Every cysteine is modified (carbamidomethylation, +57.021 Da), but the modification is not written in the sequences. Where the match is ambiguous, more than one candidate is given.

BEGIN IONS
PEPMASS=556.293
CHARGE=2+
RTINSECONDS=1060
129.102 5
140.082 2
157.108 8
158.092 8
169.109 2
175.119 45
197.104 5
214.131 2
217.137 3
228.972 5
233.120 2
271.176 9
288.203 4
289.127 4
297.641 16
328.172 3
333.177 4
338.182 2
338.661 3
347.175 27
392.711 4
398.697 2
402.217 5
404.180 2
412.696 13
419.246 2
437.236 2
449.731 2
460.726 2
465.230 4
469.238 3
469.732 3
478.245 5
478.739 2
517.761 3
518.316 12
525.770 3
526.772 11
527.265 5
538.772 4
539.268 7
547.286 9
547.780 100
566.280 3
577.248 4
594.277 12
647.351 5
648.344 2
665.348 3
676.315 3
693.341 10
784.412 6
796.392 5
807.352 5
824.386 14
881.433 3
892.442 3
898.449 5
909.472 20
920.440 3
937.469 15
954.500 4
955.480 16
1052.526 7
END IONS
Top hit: RGNHEVMLR (confident, 99%)
Calculated mass: 1110.5716 Da
Observed mass: 1110.571 Da
Order not fixed by the main ion series: none
Identified fragments:
* 157.108 = y1-H2O
* 158.092 = y1-NH3
* 175.119 = y1
* 197.104 = b2-NH3
* 214.131 = b2
* 233.120 = b4²⁺
* 271.176 = y2-NH3
* 288.203 = y2
* 289.127 = b5-NH3²⁺
* 297.641 = b5²⁺
* 328.172 = b3
* 338.661 = b6-NH3²⁺
* 347.175 = b6²⁺
* 392.711 = y6²⁺
* 402.217 = y3-NH3
* 404.180 = b7-NH3²⁺
* 412.696 = b7²⁺
* 419.246 = y3
* 437.236 = a4
* 449.731 = y7²⁺
* 460.726 = b8-NH3²⁺
* 465.230 = b4
* 469.238 = b8²⁺
* 469.732 = y8-NH3²⁺
* 478.245 = y8²⁺
* 518.316 = y4
* 547.286 = prec-H2O²⁺
* 547.780 = prec-NH3²⁺
* 566.280 = a5
* 577.248 = b5-NH3
* 594.277 = b5
* 647.351 = y5
* 665.348 = a6
* 676.315 = b6-NH3
* 693.341 = b6
* 784.412 = y6
* 796.392 = a7
* 807.352 = b7-NH3
* 824.386 = b7
* 881.433 = y7-NH3
* 898.449 = y7
* 909.472 = a8
* 920.440 = b8-NH3
* 937.469 = b8
* 955.480 = y8

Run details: Recorded for this sample: organism: Metallosphaera javensis and Candidatus Micrarchaeota ARM-1; material: whole cells; treatment: co-culture with symbiont ARM-1. Protease used: trypsin. The mass spectrometer used was Orbitrap Exploris 480, with HCD as the fragmentation method.